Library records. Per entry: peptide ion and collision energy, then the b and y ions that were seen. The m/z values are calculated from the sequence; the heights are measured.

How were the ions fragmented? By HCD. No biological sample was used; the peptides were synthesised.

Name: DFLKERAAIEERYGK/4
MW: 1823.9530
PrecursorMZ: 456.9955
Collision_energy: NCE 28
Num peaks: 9
263.1026 13 b2
326.6743 26 y5(2+)
441.2335 13 y11(3+)
483.9318 39 y12(3+)
521.6265 100 y13(3+)
560.2898 13 b14(3+)
570.6493 4 y14(3+)
587.3168 9 b10(2+)
661.3466 9 y11(2+)

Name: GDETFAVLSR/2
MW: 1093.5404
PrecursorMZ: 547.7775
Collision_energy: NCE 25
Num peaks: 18
173.0557 26 b2
175.1190 5 y1
262.1510 23 y2
302.0983 16 b3
346.7081 3 y6(2+)
375.2350 48 y3
397.2320 2 y7(2+)
403.1460 19 b4
461.7533 4 y8(2+)
474.3035 41 y4
545.3406 100 y5
550.2144 9 b5
621.2515 8 b6
692.4090 82 y6
720.3199 6 b7
793.4567 48 y7
833.4039 3 b8
922.4993 10 y8

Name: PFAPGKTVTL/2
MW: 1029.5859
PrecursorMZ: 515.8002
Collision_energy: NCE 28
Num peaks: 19
132.1019 5 y1
233.1496 19 y2
245.1284 100 b2
316.1656 77 b3
350.1949 2 b7(2+)
358.2211 12 y7(2+)
393.7396 4 y8(2+)
399.7291 3 b8(2+)
413.2183 1 b4
450.2529 3 b9(2+)
561.3607 2 y5
598.3348 2 b6
618.3821 4 y6
699.3824 2 b7
715.4349 77 y7
786.4720 46 y8
798.4509 5 b8
899.4985 2 b9
933.5404 10 y9